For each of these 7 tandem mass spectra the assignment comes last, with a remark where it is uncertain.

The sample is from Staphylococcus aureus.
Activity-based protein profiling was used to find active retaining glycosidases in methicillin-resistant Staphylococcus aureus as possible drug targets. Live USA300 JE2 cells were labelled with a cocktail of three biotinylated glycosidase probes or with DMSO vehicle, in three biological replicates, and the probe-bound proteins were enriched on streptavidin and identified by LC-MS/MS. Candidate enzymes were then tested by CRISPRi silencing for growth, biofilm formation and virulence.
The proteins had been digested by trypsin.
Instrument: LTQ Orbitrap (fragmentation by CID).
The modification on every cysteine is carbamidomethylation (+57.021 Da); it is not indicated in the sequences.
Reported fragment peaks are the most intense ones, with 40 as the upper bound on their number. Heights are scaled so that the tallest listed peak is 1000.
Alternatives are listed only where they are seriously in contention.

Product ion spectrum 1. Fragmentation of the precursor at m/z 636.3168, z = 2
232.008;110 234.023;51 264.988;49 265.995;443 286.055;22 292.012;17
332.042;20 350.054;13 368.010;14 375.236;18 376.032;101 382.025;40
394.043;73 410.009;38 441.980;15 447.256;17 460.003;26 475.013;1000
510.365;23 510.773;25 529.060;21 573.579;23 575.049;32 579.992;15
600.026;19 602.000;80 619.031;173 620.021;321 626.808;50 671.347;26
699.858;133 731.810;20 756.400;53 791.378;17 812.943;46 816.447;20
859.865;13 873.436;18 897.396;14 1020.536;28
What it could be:
1. (-17.03)-QGQISEEAASIR 60%
Neutral mass: 1270.619 Da
Peaks accounted for: 375.236 -> y3, 897.396 -> b9

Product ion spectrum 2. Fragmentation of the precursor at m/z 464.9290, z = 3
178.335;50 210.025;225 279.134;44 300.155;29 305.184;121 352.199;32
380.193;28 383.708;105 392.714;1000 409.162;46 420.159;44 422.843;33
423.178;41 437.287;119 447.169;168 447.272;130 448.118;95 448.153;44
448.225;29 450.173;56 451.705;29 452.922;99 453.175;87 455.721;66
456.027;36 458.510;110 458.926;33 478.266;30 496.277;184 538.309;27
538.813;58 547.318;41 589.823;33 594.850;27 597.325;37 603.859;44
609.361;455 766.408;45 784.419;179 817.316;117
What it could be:
1. ADLPVIPGTDGPIK 90%
Error: -0.6 ppm
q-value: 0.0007
Neutral mass: 1391.765 Da
Peaks accounted for: 300.155 -> b3, 383.708 -> y8-H2O++, 392.714 -> y8++, 458.926 -> p-H2O+++, 478.266 -> b5-H2O, 496.277 -> b5, 538.309 -> y11-H2O++, 547.318 -> y11++, 594.850 -> y12-H2O++, 603.859 -> y12++, 609.361 -> b6, 766.408 -> y8-H2O, 784.419 -> y8

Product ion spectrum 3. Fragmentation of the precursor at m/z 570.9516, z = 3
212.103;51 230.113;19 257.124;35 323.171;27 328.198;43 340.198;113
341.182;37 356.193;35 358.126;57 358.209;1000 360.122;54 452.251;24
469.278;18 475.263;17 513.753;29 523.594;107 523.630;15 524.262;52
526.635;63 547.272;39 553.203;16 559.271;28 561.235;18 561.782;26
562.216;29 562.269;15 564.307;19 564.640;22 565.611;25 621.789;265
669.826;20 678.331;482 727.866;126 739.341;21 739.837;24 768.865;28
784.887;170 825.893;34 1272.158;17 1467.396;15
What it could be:
1. AANVLSEHAEVDKGDR 90%
Error: -0.2 ppm
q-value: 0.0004
Neutral mass: 1709.833 Da
Peaks accounted for: 257.124 -> b3, 328.198 -> a4, 356.193 -> b4, 452.251 -> b5-NH3, 469.278 -> b5, 475.263 -> y4, 513.753 -> y9++, 523.594 -> y14+++, 547.272 -> y15+++, 621.789 -> y11++, 678.331 -> y12++, 727.866 -> y13++, 768.865 -> b15++, 784.887 -> y14++

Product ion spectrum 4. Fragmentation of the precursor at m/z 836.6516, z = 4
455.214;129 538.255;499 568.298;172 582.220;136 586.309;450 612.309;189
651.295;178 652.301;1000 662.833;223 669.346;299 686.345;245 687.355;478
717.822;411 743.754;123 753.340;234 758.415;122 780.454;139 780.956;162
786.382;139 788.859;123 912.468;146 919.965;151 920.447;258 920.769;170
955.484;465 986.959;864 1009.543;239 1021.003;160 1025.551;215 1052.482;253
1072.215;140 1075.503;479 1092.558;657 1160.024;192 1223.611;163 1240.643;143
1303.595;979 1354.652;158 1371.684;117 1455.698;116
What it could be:
1. ETEIITPQISQMPVEAAAMPMPQAQSTDSNK 90%
Error: -0.3 ppm
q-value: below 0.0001
Neutral mass: 3342.577 Da
Peaks accounted for: 455.214 -> b4-H2O, 538.255 -> y10++, 568.298 -> b5-H2O, 586.309 -> b5, 651.295 -> y6, 652.301 -> y12++, 669.346 -> b6-H2O, 687.355 -> b6, 717.822 -> y13++, 753.340 -> y14++, 788.859 -> y15++, 912.468 -> b8, 986.959 -> y19++, 1025.551 -> b9, 1052.482 -> y20++, 1075.503 -> y10, 1160.024 -> y22++, 1223.611 -> b11-NH3, 1240.643 -> b11, 1303.595 -> y12, 1354.652 -> b12-NH3, 1371.684 -> b12

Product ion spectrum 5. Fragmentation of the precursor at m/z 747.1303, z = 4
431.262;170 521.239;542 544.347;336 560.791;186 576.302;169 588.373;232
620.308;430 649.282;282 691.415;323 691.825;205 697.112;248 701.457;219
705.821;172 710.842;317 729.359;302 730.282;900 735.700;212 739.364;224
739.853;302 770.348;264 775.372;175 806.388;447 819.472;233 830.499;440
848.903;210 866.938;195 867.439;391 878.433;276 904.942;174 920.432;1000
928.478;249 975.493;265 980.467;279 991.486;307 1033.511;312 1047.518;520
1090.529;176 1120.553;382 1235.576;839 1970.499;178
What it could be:
1. AMPIIIHGDAAYPGQGINFETMNLGNLK 60%
Neutral mass: 2984.492 Da
Peaks accounted for: 431.262 -> y4, 544.347 -> y5, 866.938 -> y16++, 867.439 -> y16++ isotope, 928.478 -> y26+++, 975.493 -> b19-NH3++, 1090.529 -> b21-NH3++

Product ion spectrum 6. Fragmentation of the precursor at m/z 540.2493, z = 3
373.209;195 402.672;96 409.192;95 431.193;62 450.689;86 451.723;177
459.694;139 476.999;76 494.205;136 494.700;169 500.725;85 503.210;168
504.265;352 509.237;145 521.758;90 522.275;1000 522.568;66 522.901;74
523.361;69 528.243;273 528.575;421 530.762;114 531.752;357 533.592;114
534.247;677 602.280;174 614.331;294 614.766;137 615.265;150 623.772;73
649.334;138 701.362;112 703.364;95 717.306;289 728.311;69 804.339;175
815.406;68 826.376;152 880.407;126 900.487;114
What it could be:
1. YHSIISNSDNDPEK 90%
Error: -0.6 ppm
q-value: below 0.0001
Neutral mass: 1617.726 Da
Peaks accounted for: 373.209 -> y3, 402.672 -> y7++, 450.689 -> y8-H2O++, 451.723 -> b8++, 459.694 -> y8++, 494.205 -> y9-H2O++, 494.700 -> y9-NH3++, 500.725 -> b9-NH3++, 503.210 -> y9++, 509.237 -> b9++, 534.247 -> p-H2O+++, 602.280 -> y5, 614.331 -> b5, 614.766 -> b11-H2O++, 615.265 -> b11-H2O++ isotope, 623.772 -> b11++, 701.362 -> b6, 717.306 -> y6, 728.311 -> b13-NH3++, 804.339 -> y7, 815.406 -> b7

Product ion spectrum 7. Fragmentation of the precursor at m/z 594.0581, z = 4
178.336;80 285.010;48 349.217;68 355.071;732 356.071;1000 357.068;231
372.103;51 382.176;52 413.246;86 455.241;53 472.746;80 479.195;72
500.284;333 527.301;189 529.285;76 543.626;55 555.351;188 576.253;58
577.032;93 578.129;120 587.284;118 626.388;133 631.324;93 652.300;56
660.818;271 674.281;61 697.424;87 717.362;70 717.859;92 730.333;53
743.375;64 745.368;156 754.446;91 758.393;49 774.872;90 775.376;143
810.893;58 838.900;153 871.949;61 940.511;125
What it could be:
1. TQILVAAGADLFGEEINMPQQK 99%
Error: -0.5 ppm
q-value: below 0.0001
Neutral mass: 2372.203 Da
Peaks accounted for: 500.284 -> y4, 555.351 -> b5, 587.284 -> y10++, 626.388 -> b6, 631.324 -> y5, 652.300 -> y11-NH3++, 660.818 -> y11++, 697.424 -> b7, 717.362 -> y12++, 717.859 -> y12++ isotope, 745.368 -> y6, 754.446 -> b8, 774.872 -> y13++, 775.376 -> y13++ isotope, 838.900 -> y15++, 940.511 -> b10